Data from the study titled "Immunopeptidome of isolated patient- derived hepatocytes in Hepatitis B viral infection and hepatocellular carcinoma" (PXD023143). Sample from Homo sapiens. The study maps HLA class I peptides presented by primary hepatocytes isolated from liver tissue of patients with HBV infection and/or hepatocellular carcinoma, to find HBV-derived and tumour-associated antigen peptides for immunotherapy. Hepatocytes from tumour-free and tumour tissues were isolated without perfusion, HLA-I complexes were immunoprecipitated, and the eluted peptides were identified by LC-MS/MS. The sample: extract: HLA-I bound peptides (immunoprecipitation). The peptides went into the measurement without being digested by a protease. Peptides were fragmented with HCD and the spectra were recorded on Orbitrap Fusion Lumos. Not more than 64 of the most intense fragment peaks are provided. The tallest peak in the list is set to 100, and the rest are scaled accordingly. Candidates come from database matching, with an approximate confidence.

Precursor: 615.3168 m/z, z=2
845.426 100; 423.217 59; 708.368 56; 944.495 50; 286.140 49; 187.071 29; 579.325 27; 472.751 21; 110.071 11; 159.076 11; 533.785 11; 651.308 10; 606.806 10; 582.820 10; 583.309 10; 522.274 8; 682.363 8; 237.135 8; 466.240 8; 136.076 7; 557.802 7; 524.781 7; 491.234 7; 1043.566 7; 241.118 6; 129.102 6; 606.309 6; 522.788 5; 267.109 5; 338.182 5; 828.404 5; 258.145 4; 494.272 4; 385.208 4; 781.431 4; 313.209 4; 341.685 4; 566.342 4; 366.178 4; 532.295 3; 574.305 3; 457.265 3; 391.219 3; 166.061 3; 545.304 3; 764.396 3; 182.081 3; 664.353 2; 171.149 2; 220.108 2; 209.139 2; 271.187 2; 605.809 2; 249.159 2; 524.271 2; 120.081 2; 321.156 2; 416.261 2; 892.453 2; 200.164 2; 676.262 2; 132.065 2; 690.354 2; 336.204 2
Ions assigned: y6 at 845.43 | y6^2 at 423.22 | y5 at 708.37 | y7 at 944.50 | b3 at 286.14 | b2 at 187.07 | y4 at 579.33 | y7^2 at 472.75 | immonium H at 110.07 | a2 at 159.08 | b6 at 651.31 | precursor-NH3^2 at 606.81 | int. VH at 237.14 | y3 at 466.24 | immonium Y at 136.08 | y9^2 at 557.80 | b9^2 at 524.78 | y8 at 1043.57 | precursor-H2O^2 at 606.31 | int. HE at 267.11 | y2 at 338.18 | y6-NH3 at 828.40 | a3 at 258.15 | b4 at 385.21 | int. VHE at 366.18 | b7 at 764.40 | y1 at 182.08 | int. VH-CO at 209.14 | y2-NH3 at 321.16 | b8 at 892.45 | y5-H2O at 690.35 | int. VVH at 336.20
Peptide: DAVVHEIQRY (near certain, 99%)
Precursor error: -0.8 ppm
Matched intensity: 80%
Bond coverage: 9 of 9